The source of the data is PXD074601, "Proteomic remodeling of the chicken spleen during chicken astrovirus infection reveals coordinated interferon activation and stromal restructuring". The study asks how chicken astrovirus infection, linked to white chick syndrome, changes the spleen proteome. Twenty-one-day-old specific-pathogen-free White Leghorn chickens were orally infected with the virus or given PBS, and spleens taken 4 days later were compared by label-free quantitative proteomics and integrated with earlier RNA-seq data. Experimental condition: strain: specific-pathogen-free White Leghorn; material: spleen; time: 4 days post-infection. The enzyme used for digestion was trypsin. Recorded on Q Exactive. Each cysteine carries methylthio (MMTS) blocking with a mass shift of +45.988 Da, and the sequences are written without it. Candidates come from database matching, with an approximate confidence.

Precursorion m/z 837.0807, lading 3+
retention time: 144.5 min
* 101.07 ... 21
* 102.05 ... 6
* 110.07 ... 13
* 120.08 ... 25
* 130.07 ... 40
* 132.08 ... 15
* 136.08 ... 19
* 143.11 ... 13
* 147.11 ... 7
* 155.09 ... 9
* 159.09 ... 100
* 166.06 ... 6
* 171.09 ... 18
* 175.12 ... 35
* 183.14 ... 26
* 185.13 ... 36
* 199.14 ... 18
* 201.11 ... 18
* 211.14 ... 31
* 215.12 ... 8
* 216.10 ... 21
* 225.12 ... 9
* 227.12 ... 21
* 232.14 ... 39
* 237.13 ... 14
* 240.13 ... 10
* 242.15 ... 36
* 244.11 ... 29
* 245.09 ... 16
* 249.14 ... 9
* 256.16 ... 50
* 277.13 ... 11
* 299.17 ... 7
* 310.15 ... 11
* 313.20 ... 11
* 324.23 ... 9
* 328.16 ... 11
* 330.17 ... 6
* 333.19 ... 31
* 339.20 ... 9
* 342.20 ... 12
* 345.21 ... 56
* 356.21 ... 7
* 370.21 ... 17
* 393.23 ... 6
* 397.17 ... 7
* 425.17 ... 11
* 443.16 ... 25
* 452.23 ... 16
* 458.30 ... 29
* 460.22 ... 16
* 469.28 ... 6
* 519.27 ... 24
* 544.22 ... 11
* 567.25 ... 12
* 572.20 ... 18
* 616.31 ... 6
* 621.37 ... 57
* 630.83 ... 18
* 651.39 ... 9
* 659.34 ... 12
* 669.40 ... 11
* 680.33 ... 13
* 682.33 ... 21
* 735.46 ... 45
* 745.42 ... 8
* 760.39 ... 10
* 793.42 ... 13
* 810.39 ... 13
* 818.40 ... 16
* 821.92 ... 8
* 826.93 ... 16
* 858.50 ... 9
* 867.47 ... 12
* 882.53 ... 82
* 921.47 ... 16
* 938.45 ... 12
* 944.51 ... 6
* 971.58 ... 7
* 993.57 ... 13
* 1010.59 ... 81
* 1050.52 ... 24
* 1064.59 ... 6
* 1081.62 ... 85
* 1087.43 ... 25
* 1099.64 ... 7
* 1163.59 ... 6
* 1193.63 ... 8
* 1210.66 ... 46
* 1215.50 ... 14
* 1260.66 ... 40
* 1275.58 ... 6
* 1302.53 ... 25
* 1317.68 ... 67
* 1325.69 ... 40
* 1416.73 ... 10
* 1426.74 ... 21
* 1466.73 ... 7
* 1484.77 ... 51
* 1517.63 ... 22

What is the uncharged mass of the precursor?
By the relation M = (m/z − 1.00728) × 3, M is 2508.220 Da.

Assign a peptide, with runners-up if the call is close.
LQQVSLPLISQSQCQQYWGTR
Estimated probability: 0.99
Alternatives: none

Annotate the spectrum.
101.07: immonium Q; 136.08: immonium Y; 159.09: immonium W; 175.12: y1; 242.15: b2; 324.23: LPL internal; 333.19: y3; 370.21: b3; 469.28: b4; 519.27: y4; 544.22: y8++; 651.39: b6-H2O; 669.40: b6; 682.33: y5; 810.39: y6; 938.45: y7; 1087.43: y8; 1215.50: y9; 1302.53: y10; 1517.63: y12

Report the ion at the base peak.
The peak at m/z 159.09 is the ion immonium W, which here means the immonium ion of tryptophan.